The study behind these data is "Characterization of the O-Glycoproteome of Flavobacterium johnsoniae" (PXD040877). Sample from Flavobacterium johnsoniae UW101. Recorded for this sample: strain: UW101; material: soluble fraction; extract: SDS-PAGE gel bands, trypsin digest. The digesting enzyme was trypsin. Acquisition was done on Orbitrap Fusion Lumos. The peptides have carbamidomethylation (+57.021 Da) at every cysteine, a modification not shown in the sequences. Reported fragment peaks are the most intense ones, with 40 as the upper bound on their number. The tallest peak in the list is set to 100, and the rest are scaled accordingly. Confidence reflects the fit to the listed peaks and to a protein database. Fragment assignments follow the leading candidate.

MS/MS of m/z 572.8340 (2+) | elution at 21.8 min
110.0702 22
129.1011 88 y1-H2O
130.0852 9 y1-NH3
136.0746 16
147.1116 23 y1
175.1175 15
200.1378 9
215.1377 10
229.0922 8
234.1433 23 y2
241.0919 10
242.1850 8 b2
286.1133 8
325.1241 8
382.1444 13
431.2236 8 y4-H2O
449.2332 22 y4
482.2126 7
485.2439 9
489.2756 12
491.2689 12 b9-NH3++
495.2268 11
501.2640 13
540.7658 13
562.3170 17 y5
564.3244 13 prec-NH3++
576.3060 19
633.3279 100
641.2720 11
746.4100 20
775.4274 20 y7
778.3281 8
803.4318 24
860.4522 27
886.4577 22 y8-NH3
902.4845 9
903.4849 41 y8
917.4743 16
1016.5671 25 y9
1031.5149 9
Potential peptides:
  KIQNVLSQSK (secure)
Mods: none | Calculated monoisotopic mass: 1143.6612 Da | Cleavages seen: 7 of 9 | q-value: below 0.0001 | Protein's organism: Flavobacterium johnsoniae | Neutral mass: 1143.653 Da | Order not fixed by the main ion series: N4-V5, S7-Q8